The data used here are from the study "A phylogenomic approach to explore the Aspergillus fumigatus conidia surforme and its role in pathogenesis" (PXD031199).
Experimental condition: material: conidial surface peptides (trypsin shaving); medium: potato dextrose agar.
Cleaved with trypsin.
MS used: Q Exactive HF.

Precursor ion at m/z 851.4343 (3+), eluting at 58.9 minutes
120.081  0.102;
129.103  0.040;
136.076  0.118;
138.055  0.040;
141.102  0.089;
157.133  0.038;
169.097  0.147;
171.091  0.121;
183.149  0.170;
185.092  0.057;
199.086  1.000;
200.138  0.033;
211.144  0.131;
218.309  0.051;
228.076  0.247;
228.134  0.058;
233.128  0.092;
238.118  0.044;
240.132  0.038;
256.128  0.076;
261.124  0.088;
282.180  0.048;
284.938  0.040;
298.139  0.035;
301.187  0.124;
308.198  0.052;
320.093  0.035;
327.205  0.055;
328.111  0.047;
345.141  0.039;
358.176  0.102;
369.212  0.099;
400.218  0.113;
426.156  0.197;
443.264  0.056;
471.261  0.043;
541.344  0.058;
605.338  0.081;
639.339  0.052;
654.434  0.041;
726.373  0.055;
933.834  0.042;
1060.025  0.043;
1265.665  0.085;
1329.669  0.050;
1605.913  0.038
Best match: LPPYPAISPASEPDDFHILM[Oxidation]LGR, 65% or something else, 35%
Measured neutral mass: 2551.281 Da
Fragment assignments:
y5	605.338
y11	1329.669
b2 +LP	211.144
b3 +P	308.198
b4 +Y	471.261
b6 +PA	639.339
y4-NH3²⁺	238.118
y5-CH4SO	541.344
y6-CH4SO	654.434
y11-CH4SO	1265.665
a2	183.149
a4	443.264
F immonium	120.081
Y immonium	136.076